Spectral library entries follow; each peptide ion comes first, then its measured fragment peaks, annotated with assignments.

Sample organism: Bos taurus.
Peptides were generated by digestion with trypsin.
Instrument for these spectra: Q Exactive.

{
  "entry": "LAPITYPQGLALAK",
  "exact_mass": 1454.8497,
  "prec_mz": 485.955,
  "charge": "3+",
  "mz": [101.071,110.071,115.086,120.081,129.102,130.086,136.075,147.112,155.081,157.133,183.149,185.128,189.086,211.143,215.139,218.149,226.118,242.149,268.165,294.180,312.191,331.232,353.180,355.233,394.828,399.247,402.269,447.261,457.243,467.262,475.253,572.375,580.345,683.407,700.435,762.450,797.484,837.372,950.456,1061.589],
  "intensity": [22.3,13.6,26.1,16.0,29.7,14.8,88.5,37.7,14.5,77.1,97.0,46.8,11.9,42.8,15.7,42.0,37.1,38.2,12.3,77.3,70.6,21.5,27.3,12.1,12.9,30.2,39.5,14.6,32.6,15.9,35.1,100.0,13.6,47.4,16.5,17.8,59.5,17.0,15.6,16.1],
  "ion": ["Q immonium","","","","y1-H2O","y1-NH3","Y immonium","y1","","a2","int PI-CO","b2","","int PI","int IT","y2","int PQ","int GLA","","int PIT-H2O","int PIT","y3","","int GLAL","","y8^2+","y4","","","int PQGLA","int PITY","y6","int PQGLAL","y7-NH3","y7","","y8","","","y10"]
}
Match probability: 99%

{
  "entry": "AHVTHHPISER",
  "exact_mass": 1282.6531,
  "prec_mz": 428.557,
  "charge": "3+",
  "mz": [91.058,98.984,110.071,129.102,136.087,149.044,166.060,167.055,175.118,181.108,183.149,192.076,199.305,208.953,209.103,209.139,237.134,239.113,247.130,301.168,308.171,320.171,328.173,338.182,341.018,359.027,369.698,374.165,391.189,447.244,475.241,504.276,518.284,528.268,538.285,546.277,583.318,584.303,601.328,738.387],
  "intensity": [5.4,23.1,100.0,6.4,7.5,5.3,10.0,17.2,17.5,12.1,13.9,15.6,8.3,13.2,38.5,4.4,6.9,7.1,2.8,12.3,9.4,7.5,4.9,5.8,4.6,91.8,8.8,5.1,19.0,7.5,7.4,14.4,5.5,7.7,4.9,7.7,4.6,7.9,98.5,15.8],
  "ion": ["","","H immonium","","","","","","y1","a2","","","","","b2","int HV-CO","int HV","int TH","","y5^2+","b3","int HVT-H2O","","int HVT","","","y6^2+","y3-NH3","y3","","int HVTH","y4","a5","b5-H2O","y9^2+","b5","y5-H2O","y5-NH3","y5","y6"]
}
Match probability: 99%